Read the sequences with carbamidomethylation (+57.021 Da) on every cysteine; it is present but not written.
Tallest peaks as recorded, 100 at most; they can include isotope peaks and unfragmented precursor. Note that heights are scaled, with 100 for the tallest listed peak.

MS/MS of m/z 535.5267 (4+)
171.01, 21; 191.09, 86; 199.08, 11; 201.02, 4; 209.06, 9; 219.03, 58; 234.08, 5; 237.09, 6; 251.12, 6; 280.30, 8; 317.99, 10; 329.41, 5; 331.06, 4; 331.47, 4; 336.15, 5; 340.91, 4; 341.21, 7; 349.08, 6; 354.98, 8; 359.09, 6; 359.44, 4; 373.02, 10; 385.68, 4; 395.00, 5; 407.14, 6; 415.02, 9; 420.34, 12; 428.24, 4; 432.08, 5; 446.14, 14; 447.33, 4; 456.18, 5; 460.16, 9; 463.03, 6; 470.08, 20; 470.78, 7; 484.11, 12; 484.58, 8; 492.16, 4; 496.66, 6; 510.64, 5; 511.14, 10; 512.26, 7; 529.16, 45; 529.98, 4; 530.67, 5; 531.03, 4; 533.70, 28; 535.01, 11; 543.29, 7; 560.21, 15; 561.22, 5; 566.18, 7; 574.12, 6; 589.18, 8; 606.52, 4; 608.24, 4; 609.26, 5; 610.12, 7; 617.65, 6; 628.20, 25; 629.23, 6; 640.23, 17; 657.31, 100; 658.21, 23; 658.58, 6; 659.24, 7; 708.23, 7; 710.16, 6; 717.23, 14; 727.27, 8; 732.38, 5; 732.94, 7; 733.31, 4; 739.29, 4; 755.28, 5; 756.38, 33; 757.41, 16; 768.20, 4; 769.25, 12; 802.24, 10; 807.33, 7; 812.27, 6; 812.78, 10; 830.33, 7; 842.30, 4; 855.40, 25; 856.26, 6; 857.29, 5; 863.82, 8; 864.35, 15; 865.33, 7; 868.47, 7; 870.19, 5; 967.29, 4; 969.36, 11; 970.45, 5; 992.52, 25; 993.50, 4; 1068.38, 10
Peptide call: AFVPTCTEQIHVVPPCRK
Reliability: confident
Modifications: only the fixed ones
Monoisotopic mass: 2138.0765 Da
Intensity explained: 39%
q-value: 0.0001
Residues whose order the peaks leave open: A1-F2, P4-T5, T7-I10, P15-K18
Explained peaks:
mz,ion
560.21,y4
657.31,y5
756.38,y6
855.40,y7
992.52,y8
732.38,y12^2
812.78,y13^2
219.03,b2
317.99,b3
446.14,y3-NH3
640.23,y5-NH3
201.02,b2-H2O
191.09,a2
447.33,y3-NH3 13C
561.22,y4 13C
757.41,y6 13C
856.26,y7 13C
993.50,y8 13C

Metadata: Protein digestion was performed with trypsin. Which fragmentation method? HCD. Fragments were measured at unit resolution, so match them within 0.5 m/z.